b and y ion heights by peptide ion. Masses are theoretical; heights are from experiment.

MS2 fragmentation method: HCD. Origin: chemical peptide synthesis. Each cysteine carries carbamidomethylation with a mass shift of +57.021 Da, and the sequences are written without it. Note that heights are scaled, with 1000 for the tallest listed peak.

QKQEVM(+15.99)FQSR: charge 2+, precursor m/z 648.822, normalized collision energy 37
(175.119 541) y1; (257.161 264) b2
(262.151 576) y2; (385.219 347) b3
(390.210 433) y3; (392.195 42) y6²⁺
(537.278 1000) y4; (584.793 202) y9²⁺
(684.313 851) y5; (783.382 688) y6
(907.434 41) b7; (912.424 840) y7
(1040.483 940) y8

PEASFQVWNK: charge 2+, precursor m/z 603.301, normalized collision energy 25
(147.113 87) y1; (227.103 736) b2
(261.156 230) y2; (298.140 296) b3
(385.172 111) b4; (447.235 278) y3
(532.240 48) b5; (546.303 144) y4
(554.775 8) y9²⁺; (660.299 123) b6
(674.362 138) y5; (759.367 218) b7
(821.430 180) y6; (908.462 338) y7
(945.446 76) b8; (979.500 1000) y8
(1059.489 49) b9; (1108.542 316) y9

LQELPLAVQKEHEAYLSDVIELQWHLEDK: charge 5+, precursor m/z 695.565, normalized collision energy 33
(147.113 172) y1; (242.150 1000) b2
(262.140 404) y2; (321.166 25) y5²⁺
(371.193 689) b3; (391.182 191) y3
(414.206 76) y6²⁺; (437.563 16) y10³⁺
(478.235 59) y7²⁺; (484.277 225) b4
(504.266 362) y4; (505.944 36) b13³⁺
(529.623 31) b14³⁺; (534.777 204) y8²⁺
(581.329 91) b5; (599.299 220) y9²⁺
(621.672 21) b16³⁺; (641.325 476) y5
(655.841 316) y10²⁺; (689.025 38) b18³⁺
(694.413 65) b6; (705.375 123) y11²⁺
(742.367 25) y18³⁺; (762.888 127) y12²⁺
(765.451 77) b7; (793.930 60) b14²⁺
(806.404 222) y13²⁺; (827.405 515) y6
(862.946 68) y14²⁺; (875.462 67) b15²⁺
(927.468 96) y23³⁺; (944.478 45) y15²⁺
(955.463 285) y7; (965.163 27) y24³⁺
(997.513 75) y25³⁺; (1033.034 87) b18²⁺
(1068.547 298) y8; (1082.568 47) b19²⁺
(1197.590 356) y9; (1310.674 198) y10
(1409.742 28) y11; (1524.769 27) y12
(1611.801 43) y13

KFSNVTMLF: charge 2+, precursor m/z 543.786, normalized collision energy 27
(166.086 1000) y1; (276.171 8) b2
(279.170 471) y2; (339.184 69) b6²⁺
(477.246 11) b4; (511.258 14) y4
(576.314 97) b5; (677.362 229) b6
(808.402 1000) b7; (921.486 587) b8